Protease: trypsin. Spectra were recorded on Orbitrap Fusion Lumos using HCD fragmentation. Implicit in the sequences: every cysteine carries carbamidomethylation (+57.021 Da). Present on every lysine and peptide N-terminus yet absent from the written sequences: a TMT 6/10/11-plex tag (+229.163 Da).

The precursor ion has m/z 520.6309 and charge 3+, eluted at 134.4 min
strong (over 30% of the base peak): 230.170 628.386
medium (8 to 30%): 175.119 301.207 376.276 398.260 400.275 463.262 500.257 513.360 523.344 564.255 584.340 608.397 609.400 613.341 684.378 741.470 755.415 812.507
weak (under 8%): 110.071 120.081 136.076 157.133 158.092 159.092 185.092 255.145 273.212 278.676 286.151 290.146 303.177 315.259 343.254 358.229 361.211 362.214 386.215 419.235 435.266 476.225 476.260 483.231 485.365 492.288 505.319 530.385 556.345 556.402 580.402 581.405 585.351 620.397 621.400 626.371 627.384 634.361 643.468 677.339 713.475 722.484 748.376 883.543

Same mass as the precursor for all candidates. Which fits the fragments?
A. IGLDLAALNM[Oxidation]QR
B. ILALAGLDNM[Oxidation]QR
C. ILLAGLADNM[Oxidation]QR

A fits best. The number of matched b and y ions is 12 for A, 4 for B and 4 for C.

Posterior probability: 0.99
Interpreted peaks:
| m/z | ion |
|---|---|
| 158.09 | y1-NH3 |
| 175.12 | y1 |
| 230.17 | whole tag |
| 286.15 | y2-NH3 |
| 303.18 | y2 |
| 315.26 | a1 |
| 343.25 | b1 |
| 386.22 | y3-CH4SO |
| 400.28 | b2 |
| 485.37 | a3 |
| 500.26 | y4-CH4SO |
| 513.36 | b3 |
| 564.26 | y4 |
| 613.34 | y5-CH4SO |
| 628.39 | b4 |
| 677.34 | y5 |
| 684.38 | y6-CH4SO |
| 713.48 | a5 |
| 741.47 | b5 |
| 748.38 | y6 |
| 755.42 | y7-CH4SO |
| 812.51 | b6 |
| 883.54 | b7 |